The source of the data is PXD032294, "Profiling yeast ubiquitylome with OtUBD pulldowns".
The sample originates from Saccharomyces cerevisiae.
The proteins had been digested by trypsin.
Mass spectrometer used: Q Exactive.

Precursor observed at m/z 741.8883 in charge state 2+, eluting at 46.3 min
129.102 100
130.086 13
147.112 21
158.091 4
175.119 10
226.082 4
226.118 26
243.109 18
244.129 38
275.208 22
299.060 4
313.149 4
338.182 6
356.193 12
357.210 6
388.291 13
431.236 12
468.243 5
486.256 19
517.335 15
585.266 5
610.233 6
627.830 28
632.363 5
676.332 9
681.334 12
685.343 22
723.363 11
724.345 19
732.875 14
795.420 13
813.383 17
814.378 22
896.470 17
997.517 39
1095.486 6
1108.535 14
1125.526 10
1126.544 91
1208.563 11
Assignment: LDKETTYDEIKK
Assignment confidence: 99%
Modified residues: none
Monoisotopic mass: 1481.7613 Da
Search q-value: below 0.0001
Protein match: Glyceraldehyde-3-phosphate dehydrogenase (TDH3, A6ZUK2)
Location: 247-258
Protein's organism: Saccharomyces cerevisiae
Neutral mass: 1481.762 Da
Order not fixed by the main ion series: none
Fragment ions: 147.112 y1 | 275.208 y2 | 388.291 y3 | 517.335 y4 | 632.363 y5 | 795.420 y6 | 896.470 y7 | 997.517 y8 | 627.830 y10^2 | 685.343 y11^2 | 357.210 b3 | 486.256 b4 | 1095.486 b9 | 1208.563 b10 | 129.102 y1-H2O | 130.086 y1-NH3 | 676.332 y11-H2O^2 | 468.243 b4-H2O | 732.875 precursor-H2O^2 | 244.129 internal-DK